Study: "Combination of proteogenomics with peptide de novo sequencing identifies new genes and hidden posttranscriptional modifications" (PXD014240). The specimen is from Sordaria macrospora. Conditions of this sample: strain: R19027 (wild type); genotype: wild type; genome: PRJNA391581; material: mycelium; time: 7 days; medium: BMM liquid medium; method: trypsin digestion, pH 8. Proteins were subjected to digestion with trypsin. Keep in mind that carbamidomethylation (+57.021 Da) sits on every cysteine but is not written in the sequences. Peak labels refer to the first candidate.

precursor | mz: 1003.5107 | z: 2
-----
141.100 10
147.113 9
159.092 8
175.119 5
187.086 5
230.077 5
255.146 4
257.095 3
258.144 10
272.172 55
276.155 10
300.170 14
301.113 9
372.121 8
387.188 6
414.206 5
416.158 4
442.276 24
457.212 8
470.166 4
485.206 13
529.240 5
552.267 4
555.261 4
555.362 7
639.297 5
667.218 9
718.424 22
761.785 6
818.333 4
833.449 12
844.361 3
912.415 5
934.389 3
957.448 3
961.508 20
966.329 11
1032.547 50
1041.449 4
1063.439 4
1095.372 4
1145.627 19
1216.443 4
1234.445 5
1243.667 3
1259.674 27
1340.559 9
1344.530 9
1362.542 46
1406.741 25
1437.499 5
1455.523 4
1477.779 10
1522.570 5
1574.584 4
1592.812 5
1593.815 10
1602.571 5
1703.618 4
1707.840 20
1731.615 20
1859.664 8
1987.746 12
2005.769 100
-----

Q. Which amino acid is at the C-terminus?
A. Arginine, written R.

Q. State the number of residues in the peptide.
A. Residue count: 17.

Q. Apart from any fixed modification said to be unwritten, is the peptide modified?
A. No, nothing to report.

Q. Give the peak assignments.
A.
- 159.092: W immonium
- 175.119: y(1)
- 230.077: int. ND
- 255.146: y(2)-17
- 272.172: y(2)
- 300.170: b(2)
- 301.113: int. NDA
- 416.158: int. WND
- 442.276: y(4)
- 529.240: b(4)
- 555.362: y(5)
- 718.424: y(6)
- 833.449: y(7)
- 844.361: b(7)-17
- 957.448: b(8)-17
- 961.508: y(8)
- 1032.547: y(9)
- 1145.627: y(10)
- 1259.674: y(11)
- 1406.741: y(12)
- 1477.779: y(13)
- 1592.812: y(14)

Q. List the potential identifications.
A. LWNDAFNLAQDYIGIPR
Certainty: 99%

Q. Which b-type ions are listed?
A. b2 and b4.

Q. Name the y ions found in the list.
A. y1, y2, y4, y5, y6, y7, y8, y9, y10, y11, y12, y13 and y14.

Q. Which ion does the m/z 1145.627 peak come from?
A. The m/z 1145.627 peak is y(10), meaning the last 10 residues (LAQDYIGIPR), charge 1+.